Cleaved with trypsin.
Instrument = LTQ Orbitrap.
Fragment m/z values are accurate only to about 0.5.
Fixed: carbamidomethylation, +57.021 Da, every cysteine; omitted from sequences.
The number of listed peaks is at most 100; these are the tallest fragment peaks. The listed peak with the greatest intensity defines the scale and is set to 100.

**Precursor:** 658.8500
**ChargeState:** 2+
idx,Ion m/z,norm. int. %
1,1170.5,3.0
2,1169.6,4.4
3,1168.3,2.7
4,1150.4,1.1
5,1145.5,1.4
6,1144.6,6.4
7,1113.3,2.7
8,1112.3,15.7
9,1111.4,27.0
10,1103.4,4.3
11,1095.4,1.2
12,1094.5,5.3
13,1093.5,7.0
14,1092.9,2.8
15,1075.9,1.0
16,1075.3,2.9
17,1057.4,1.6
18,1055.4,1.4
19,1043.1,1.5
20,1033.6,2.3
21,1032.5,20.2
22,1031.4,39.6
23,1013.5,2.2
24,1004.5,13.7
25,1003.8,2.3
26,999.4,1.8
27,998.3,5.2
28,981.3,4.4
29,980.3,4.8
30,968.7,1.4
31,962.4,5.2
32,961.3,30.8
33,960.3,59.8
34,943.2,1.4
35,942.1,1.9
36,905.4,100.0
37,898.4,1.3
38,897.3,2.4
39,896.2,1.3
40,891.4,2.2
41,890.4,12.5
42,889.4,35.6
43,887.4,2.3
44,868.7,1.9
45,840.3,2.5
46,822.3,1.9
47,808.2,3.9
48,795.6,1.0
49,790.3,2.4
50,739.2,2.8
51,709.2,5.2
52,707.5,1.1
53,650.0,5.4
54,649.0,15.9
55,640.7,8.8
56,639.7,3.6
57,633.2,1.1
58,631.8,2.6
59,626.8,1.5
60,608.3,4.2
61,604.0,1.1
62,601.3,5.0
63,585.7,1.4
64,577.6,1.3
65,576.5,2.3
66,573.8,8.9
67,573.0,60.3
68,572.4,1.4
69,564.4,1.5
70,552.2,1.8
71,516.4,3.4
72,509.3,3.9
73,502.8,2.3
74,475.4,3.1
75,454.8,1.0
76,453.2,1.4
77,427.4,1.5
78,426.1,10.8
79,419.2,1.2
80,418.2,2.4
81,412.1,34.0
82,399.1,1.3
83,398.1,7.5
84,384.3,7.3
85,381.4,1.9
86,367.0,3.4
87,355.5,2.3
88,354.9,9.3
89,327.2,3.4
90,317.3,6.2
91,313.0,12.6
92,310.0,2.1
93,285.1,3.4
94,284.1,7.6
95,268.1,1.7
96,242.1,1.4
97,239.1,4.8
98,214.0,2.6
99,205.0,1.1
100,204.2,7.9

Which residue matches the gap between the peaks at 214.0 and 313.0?
Taking the difference yields 99.0, in agreement with valine (V), residue mass 99.1.

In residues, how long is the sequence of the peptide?
Its length is 13 residues.

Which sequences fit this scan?
GGVVVPTVVCSDK
Probability correct: 0.99

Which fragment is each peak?
214.0 is b3; 313.0 is b4; 384.3 is a5; 412.1 is b5; 608.3 is y5; 887.4 is y8-H2O; 905.4 is y8; 1004.5 is y9; 1103.4 is y10